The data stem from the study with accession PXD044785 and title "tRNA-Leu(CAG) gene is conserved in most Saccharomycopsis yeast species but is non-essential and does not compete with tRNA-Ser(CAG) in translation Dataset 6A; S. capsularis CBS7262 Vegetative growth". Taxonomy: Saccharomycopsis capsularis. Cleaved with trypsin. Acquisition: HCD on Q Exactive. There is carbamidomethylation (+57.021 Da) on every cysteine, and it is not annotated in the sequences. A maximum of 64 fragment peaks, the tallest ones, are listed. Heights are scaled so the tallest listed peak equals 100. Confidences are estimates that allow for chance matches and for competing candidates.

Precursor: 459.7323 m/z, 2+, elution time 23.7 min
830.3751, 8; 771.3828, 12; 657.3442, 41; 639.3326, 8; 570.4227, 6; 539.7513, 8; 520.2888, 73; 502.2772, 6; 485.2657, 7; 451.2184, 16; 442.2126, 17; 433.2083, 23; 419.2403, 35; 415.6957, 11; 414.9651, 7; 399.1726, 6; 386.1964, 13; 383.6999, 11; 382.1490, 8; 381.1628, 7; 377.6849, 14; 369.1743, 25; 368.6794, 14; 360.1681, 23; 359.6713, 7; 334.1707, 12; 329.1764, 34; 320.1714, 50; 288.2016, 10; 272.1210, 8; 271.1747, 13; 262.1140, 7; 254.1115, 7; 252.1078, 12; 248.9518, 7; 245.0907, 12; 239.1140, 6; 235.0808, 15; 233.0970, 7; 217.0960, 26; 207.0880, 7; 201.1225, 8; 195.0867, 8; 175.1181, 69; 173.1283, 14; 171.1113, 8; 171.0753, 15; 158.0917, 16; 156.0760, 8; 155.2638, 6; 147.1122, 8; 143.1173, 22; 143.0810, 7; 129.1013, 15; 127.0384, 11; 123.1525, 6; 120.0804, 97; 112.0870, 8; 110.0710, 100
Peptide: FNHTMIR
Conf.: almost certain
Chemical formula: C40H63N13O10S
Theoretical neutral mass: 917.4542 Da
Cleavages seen: 6 of 6
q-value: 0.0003
Protein: Lactoylglutathione lyase (DASC09_017040, A0AAV5QIX8)
Protein positions: 168-174
Identified fragments:
830.3751, 8 <?>; 771.3828, 12 <y6>; 657.3442, 41 <y5>; 639.3326, 8 <y5-H2O>; 570.4227, 6 <?>; 539.7513, 8 <?>; 520.2888, 73 <y4>; 502.2772, 6 <y4-H2O>; 485.2657, 7 <?>; 451.2184, 16 <parent-NH3++>; 442.2126, 17 <?>; 433.2083, 23 <?>; 419.2403, 35 <y3>; 415.6957, 11 <?>; 414.9651, 7 <?>; 399.1726, 6 <b3>; 386.1964, 13 <y6++>; 383.6999, 11 <?>; 382.1490, 8 <b3-NH3>; 381.1628, 7 <b3-H2O>; 377.6849, 14 <y6-NH3++>; 369.1743, 25 <?>; 368.6794, 14 <?>; 360.1681, 23 <?>; 359.6713, 7 <?>; 334.1707, 12 <?>; 329.1764, 34 <y5++>; 320.1714, 50 <y5-H2O++>; 288.2016, 10 <y2>; 272.1210, 8 <?>; 271.1747, 13 <y2-NH3>; 262.1140, 7 <b2>; 254.1115, 7 <?>; 252.1078, 12 <int NH>; 248.9518, 7 <?>; 245.0907, 12 <b2-NH3>; 239.1140, 6 <int HT>; 235.0808, 15 <?>; 233.0970, 7 <?>; 217.0960, 26 <?>; 207.0880, 7 <?>; 201.1225, 8 <?>; 195.0867, 8 <?>; 175.1181, 69 <y1>; 173.1283, 14 <?>; 171.1113, 8 <?>; 171.0753, 15 <?>; 158.0917, 16 <y1-NH3>; 156.0760, 8 <?>; 155.2638, 6 <?>; 147.1122, 8 <?>; 143.1173, 22 <?>; 143.0810, 7 <?>; 129.1013, 15 <?>; 127.0384, 11 <?>; 123.1525, 6 <?>; 120.0804, 97 <immonium F>; 112.0870, 8 <immonium R-NH3>; 110.0710, 100 <immonium H>